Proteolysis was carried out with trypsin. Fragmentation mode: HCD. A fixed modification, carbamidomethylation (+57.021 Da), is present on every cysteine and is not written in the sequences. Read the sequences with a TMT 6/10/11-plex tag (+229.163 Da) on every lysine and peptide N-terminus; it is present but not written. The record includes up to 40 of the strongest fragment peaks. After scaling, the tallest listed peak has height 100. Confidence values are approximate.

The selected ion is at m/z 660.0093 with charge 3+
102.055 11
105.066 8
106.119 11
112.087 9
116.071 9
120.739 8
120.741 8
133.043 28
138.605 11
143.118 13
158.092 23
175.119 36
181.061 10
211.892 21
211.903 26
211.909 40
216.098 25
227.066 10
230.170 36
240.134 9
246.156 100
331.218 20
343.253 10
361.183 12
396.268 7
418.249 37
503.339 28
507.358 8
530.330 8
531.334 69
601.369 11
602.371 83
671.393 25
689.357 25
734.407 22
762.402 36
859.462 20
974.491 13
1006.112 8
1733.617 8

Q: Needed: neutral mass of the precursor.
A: (m/z − 1.00728) × 3 = 1977.006 Da.

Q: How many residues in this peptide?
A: 16 residues.

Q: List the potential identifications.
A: TSIACIEDGISQLDAR (very high, 99%)

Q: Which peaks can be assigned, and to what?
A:
y1: 175.119
y2: 246.156
y3: 361.183
y6: 689.357
y8: 859.462
y9: 974.491
b1: 331.218
b2: 418.249
b3: 531.334
b4: 602.371
b5: 762.402
y1-NH3: 158.092
a3: 503.339
a5: 734.407
internal-SQ: 216.098
E immonium: 102.055
R-NH3 immonium: 112.087
C(cam) immonium: 133.043
intact tag: 230.170

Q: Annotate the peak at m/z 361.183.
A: m/z 361.183 is y3: the last 3 residues (DAR), charge 1+.

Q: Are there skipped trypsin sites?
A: None.

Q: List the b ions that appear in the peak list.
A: b1, b2, b3, b4 and b5.